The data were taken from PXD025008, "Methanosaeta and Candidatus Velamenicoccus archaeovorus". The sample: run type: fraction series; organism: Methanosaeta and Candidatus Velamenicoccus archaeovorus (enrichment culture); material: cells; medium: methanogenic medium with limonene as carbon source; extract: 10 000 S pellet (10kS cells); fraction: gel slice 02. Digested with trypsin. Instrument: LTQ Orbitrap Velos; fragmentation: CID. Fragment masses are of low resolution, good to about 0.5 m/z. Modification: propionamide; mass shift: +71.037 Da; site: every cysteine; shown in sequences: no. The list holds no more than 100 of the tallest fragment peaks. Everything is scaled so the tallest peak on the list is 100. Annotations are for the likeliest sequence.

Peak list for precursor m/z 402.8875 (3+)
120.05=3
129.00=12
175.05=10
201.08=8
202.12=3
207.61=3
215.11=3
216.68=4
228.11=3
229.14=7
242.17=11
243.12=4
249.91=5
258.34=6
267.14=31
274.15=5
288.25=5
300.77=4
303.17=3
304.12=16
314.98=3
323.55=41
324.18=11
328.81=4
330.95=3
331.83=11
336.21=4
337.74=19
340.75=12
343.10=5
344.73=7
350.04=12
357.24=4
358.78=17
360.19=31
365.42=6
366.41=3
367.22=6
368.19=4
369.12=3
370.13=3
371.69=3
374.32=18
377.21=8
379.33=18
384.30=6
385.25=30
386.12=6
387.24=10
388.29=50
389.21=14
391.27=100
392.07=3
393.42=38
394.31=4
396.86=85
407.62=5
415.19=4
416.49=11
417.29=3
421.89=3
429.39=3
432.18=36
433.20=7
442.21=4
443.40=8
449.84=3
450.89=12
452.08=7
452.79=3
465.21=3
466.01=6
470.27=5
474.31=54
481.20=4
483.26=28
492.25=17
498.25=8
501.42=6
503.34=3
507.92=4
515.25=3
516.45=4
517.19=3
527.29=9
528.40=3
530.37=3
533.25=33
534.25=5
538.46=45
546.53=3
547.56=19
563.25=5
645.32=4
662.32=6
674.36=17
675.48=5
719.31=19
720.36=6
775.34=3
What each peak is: 175.05 y1 +R | 304.12 y2 +E | 432.18 y3 +Q | 533.25 y4 +T | 267.14 y4^2 | 340.75 y5^2 +F | 483.26 y8^2 +DLG | 547.56 y9^2 +K | 242.17 b2 +LK | 357.24 b3 +D | 470.27 b4 +L | 527.29 b5 +G | 674.36 b6 +F | 337.74 b6^2 | 775.34 b7 +T | 388.29 b7^2 | 331.83 y5-H2O^2 | 379.33 b7-H2O^2 | 396.86 parent-H2O^3 | 120.05 F immonium | 433.20 y3 13C | 528.40 b5 13C | 534.25 y4 13C | 675.48 b6 13C
Match: LKDLGFTQER
Match confidence: 99%
Error: +0.2 ppm
Backbone bonds with an ion: 9 of 9
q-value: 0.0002
Observed mass: 1205.641 Da